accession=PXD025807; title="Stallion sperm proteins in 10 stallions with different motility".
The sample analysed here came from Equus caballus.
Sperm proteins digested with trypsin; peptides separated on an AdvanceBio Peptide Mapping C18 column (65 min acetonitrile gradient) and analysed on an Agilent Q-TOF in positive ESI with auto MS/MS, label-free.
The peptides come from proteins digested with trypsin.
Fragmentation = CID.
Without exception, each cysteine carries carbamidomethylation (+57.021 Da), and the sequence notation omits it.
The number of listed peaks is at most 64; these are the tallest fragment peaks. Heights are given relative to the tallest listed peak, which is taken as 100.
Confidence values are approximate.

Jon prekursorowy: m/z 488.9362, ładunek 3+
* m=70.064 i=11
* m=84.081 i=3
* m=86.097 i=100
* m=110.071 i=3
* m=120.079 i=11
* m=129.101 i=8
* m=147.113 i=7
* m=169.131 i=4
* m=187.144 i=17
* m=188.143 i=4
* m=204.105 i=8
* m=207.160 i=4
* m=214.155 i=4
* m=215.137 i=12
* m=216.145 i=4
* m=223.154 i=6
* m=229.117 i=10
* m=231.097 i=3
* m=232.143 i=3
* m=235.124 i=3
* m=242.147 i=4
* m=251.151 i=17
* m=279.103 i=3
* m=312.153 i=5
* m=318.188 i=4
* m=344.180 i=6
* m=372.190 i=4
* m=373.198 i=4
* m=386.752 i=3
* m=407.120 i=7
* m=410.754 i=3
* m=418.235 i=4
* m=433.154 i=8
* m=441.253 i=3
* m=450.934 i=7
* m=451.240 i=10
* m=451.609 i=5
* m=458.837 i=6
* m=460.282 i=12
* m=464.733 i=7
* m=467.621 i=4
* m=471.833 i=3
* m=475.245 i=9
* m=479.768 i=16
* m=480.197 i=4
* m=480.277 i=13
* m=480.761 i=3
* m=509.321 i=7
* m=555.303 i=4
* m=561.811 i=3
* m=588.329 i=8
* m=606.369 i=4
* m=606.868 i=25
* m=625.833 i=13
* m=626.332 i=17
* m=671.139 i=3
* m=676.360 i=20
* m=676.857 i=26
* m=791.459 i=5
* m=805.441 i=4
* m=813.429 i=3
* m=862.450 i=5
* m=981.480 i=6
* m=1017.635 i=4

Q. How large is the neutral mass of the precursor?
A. By the relation M = (m/z − 1.00728) × 3, M is 1463.787 Da.

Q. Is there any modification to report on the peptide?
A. No, none.

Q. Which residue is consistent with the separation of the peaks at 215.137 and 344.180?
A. The two peaks differ by 129.043; this matches glutamate (E), residue mass 129.043.

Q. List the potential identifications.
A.
#1 ITESDVKGELFVK, probability 0.99

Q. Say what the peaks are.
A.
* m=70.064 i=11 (unassigned)
* m=84.081 i=3 (imm K-NH3)
* m=86.097 i=100 (imm L/I)
* m=110.071 i=3 (unassigned)
* m=120.079 i=11 (imm F)
* m=129.101 i=8 (y1-H2O)
* m=147.113 i=7 (y1)
* m=169.131 i=4 (unassigned)
* m=187.144 i=17 (a2)
* m=188.143 i=4 (unassigned)
* m=204.105 i=8 (unassigned)
* m=207.160 i=4 (unassigned)
* m=214.155 i=4 (unassigned)
* m=215.137 i=12 (b2)
* m=216.145 i=4 (unassigned)
* m=223.154 i=6 (unassigned)
* m=229.117 i=10 (unassigned)
* m=231.097 i=3 (unassigned)
* m=232.143 i=3 (unassigned)
* m=235.124 i=3 (unassigned)
* m=242.147 i=4 (unassigned)
* m=251.151 i=17 (unassigned)
* m=279.103 i=3 (unassigned)
* m=312.153 i=5 (unassigned)
* m=318.188 i=4 (y5 2+)
* m=344.180 i=6 (b3)
* m=372.190 i=4 (unassigned)
* m=373.198 i=4 (unassigned)
* m=386.752 i=3 (unassigned)
* m=407.120 i=7 (unassigned)
* m=410.754 i=3 (y7 2+)
* m=418.235 i=4 (unassigned)
* m=433.154 i=8 (internal TESD)
* m=441.253 i=3 (unassigned)
* m=450.934 i=7 (unassigned)
* m=451.240 i=10 (y12 3+)
* m=451.609 i=5 (unassigned)
* m=458.837 i=6 (unassigned)
* m=460.282 i=12 (y8 2+)
* m=464.733 i=7 (unassigned)
* m=467.621 i=4 (unassigned)
* m=471.833 i=3 (unassigned)
* m=475.245 i=9 (unassigned)
* m=479.768 i=16 (unassigned)
* m=480.197 i=4 (unassigned)
* m=480.277 i=13 (unassigned)
* m=480.761 i=3 (unassigned)
* m=509.321 i=7 (unassigned)
* m=555.303 i=4 (unassigned)
* m=561.811 i=3 (unassigned)
* m=588.329 i=8 (unassigned)
* m=606.369 i=4 (unassigned)
* m=606.868 i=25 (unassigned)
* m=625.833 i=13 (y11 2+)
* m=626.332 i=17 (y11 2+ isotope)
* m=671.139 i=3 (unassigned)
* m=676.360 i=20 (y12 2+)
* m=676.857 i=26 (y12 2+ isotope)
* m=791.459 i=5 (unassigned)
* m=805.441 i=4 (unassigned)
* m=813.429 i=3 (unassigned)
* m=862.450 i=5 (unassigned)
* m=981.480 i=6 (unassigned)
* m=1017.635 i=4 (unassigned)